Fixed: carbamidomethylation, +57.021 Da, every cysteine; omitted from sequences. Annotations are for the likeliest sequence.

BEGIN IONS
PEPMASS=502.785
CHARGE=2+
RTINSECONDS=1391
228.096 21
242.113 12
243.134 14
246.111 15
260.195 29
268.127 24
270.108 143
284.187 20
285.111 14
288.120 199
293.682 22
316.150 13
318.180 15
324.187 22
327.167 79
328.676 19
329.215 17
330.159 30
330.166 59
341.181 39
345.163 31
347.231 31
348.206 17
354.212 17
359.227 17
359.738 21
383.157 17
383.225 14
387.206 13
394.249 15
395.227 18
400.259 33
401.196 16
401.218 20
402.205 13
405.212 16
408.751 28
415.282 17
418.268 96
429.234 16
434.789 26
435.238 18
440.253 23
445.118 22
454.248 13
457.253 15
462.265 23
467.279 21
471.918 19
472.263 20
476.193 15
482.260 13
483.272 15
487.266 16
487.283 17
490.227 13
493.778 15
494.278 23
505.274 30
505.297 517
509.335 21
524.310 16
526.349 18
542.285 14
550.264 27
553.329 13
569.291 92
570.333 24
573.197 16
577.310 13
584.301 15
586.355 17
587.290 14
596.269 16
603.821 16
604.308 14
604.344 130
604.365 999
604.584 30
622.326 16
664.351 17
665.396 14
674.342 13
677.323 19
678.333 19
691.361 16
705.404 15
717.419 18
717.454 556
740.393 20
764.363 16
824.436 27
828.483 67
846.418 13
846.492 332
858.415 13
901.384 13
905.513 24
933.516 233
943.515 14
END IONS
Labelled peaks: 260.195 -> y2 | 347.231 -> y3 | 418.268 -> y4 | 505.297 -> y5 | 604.365 -> y6 | 717.454 -> y7 | 359.227 -> y7(2+) | 846.492 -> y8 | 933.516 -> y9 | 288.120 -> b3 | 401.196 -> b4 | 329.215 -> y3-H2O | 400.259 -> y4-H2O | 487.283 -> y5-H2O | 586.355 -> y6-H2O | 293.682 -> y6-H2O(2+) | 828.483 -> y8-H2O | 270.108 -> b3-H2O | 482.260 -> b5-H2O | 569.291 -> b6-H2O | 493.778 -> prec-H2O(2+) | 494.278 -> prec-NH3(2+) | 243.134 -> internal EI | 330.166 -> internal SEI | 429.234 -> internal SEIV
Best candidate: ASEIVSASIK
Probability correct: 99%
Also possible: none
Molecular formula: C43H77N11O16; Explained intensity: 70%; Backbone bonds with an ion: 8 of 9; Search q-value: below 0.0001; Species: Caulobacter vibrioides; Precursor neutral mass: 1003.555 Da

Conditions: The sample was taken from Caulobacter vibrioides NA1000. Sample details: strain: NA1000; medium: PYE. The peptides come from proteins digested with trypsin. Recorded on timsTOF Pro.